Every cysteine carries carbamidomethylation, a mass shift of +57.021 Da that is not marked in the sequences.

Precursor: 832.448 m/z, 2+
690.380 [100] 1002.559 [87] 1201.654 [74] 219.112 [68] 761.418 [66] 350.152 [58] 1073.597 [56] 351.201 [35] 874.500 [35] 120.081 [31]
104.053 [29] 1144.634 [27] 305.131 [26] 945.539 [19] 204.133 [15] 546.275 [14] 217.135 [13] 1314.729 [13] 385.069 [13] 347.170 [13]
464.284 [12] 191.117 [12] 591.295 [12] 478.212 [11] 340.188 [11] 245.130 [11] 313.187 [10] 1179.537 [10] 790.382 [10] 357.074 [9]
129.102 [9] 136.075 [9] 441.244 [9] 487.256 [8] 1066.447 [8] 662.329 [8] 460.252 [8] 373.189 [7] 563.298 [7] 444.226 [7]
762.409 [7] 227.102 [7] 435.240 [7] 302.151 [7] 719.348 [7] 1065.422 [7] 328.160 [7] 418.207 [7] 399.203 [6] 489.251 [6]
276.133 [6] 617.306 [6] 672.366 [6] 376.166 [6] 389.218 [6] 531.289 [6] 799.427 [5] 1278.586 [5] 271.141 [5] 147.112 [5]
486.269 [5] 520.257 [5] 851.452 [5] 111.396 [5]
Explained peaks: y1 147.112, y2 204.133, y3 351.201, y4 464.284, y6 690.380, y7 761.418, y8 874.500, y9 945.539, y10 1002.559, y11 1073.597, y12 1144.634, y13 1201.654, y14 1314.729, b2 219.112, b3 350.152, b5 520.257, b6 591.295, b7 662.329, b8 719.348, b9 790.382, y1-H2O 129.102, y6-H2O 672.366, a2 191.117, a6 563.298, int(ML-CO) 217.135, int(PE) 227.102, int(ML) 245.130, int(AAGA) 271.141, int(MLG) 302.151, int(LGAA) 313.187, int(PEI) 340.188, int(AMLG) 373.189, int(PEIF) 487.256, immonium M 104.053, immonium F 120.081
Interpretation: FAMLGAAGAIAPEIFGK
Confidence in the match: 99%
Modifications: none
Elemental formula: C78H122N18O20S
Calculated mass: 1662.8803 Da
Explained intensity: 79%
Cleavages seen: 14 of 16
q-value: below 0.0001
Organism: Marchantia polymorpha
Measured neutral mass: 1662.881 Da
Order taken from the database: F1-A2, P12-E13

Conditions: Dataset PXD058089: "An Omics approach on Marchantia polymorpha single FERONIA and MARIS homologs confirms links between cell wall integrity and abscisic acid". Organism of origin: Marchantia polymorpha. Conditions of this sample: run type: fraction series; material: thallus with rhizoids; pooled conditions: Tak-1, Tak-2, Mpfer-1, Mpmri-1; extract: strong cation exchange fractionation; fraction: SCX fraction 8. enzyme=trypsin. Acquired on Q Exactive Plus with HCD.